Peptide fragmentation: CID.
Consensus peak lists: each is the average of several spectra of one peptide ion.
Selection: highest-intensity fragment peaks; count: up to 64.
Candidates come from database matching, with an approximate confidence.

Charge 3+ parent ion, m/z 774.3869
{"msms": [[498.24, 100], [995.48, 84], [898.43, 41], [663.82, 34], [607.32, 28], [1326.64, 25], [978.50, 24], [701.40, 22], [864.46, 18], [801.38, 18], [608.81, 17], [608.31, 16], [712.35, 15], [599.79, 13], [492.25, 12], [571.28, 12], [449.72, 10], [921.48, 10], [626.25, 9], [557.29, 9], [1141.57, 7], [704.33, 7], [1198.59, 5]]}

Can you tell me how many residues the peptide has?
Residue count: 22.

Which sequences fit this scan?
#1 RGPPPPVYGGYGQPPPPDPYGR, confident

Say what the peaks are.
- y8++, 449.72
- y4, 492.25
- y9++, 498.24
- b11++, 571.28
- b12++, 599.79
- b13++, 663.82
- b7, 701.40
- y6, 704.33
- b14++, 712.35
- y7, 801.38
- b8, 864.46
- y8, 898.43
- b9, 921.48
- b10, 978.50
- y9, 995.48
- b11, 1141.57
- b12, 1198.59
- b13, 1326.64

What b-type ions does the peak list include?
b7, b8, b9, b10, b11, b12, b13 and b14.

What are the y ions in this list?
y4, y6, y7, y8 and y9.

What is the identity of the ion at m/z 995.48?
What appears at m/z 995.48 is y9, namely the last 9 residues (PPPPDPYGR), charge 1+.